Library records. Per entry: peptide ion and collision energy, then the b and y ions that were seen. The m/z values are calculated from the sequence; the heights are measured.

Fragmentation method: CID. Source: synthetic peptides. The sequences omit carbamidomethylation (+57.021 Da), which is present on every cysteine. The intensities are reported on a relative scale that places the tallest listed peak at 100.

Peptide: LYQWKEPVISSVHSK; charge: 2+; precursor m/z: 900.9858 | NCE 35
277.155	3	b2
371.204	6	y3
405.213	16	b3
428.748	1	y8++
470.272	4	y4
473.245	2	b7++
477.274	1	y9++
541.796	2	y10++
557.304	7	y5
579.321	2	b9++
591.293	19	b4
605.843	3	y11++
644.336	22	y6
666.353	2	b11++
698.883	10	y12++
715.888	2	b12++
719.388	9	b5
757.420	11	y7
762.912	11	y13++
784.417	14	b13++
827.933	18	b14++
844.444	16	y14++
848.430	47	b6
856.489	21	y8
953.541	100	y9
1044.551	7	b8
1082.584	73	y10
1157.635	14	b9
1210.679	31	y11
1244.667	6	b10
1331.699	2	b11
1396.758	22	y12
1430.768	10	b12
1524.817	2	y13
1567.827	2	b13

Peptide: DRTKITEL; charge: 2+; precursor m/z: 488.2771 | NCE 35
261.145	4	y2
272.135	5	b2
307.685	2	b5++
358.208	5	b6++
362.192	8	y3
373.183	3	b3
422.730	31	b7++
430.764	100	y7++
475.276	2	y4
501.278	12	b4
603.371	2	y5
614.362	35	b5
704.419	5	y6
715.410	15	b6
844.452	3	b7

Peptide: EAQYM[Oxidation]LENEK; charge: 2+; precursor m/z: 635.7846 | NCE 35
276.155	15	y2
329.146	8	b3
390.198	100	y3
471.715	13	y7++
492.209	6	b4
519.241	83	y4
535.745	72	y8++
571.263	9	y9++
632.325	2	y5
752.328	9	b6
779.360	77	y6
881.371	17	b7
942.424	97	y7
995.414	3	b8
1070.482	7	y8
1124.456	7	b9

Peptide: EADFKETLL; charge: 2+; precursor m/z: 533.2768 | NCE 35
201.087	11	b2
245.186	44	y2
316.114	4	b3
346.234	7	y3
433.237	22	y7++
463.182	7	b4
467.729	74	b8++
475.276	26	y4
603.371	100	y5
750.440	26	y6
821.368	15	b7
865.467	44	y7
934.452	70	b8

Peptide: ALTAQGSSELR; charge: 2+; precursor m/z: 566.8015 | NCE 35
175.119	5	y1
185.128	6	b2
286.176	14	b3
288.203	14	y2
357.213	10	b4
388.698	20	y7++
417.246	10	y3
424.217	3	y8++
474.741	76	y9++
485.272	34	b5
504.278	20	y4
531.283	8	y10++
542.293	11	b6
591.310	19	y5
629.325	6	b7
648.331	100	y6
716.357	4	b8
776.390	64	y7
845.400	6	b9
847.427	29	y8
948.474	36	y9
958.484	7	b10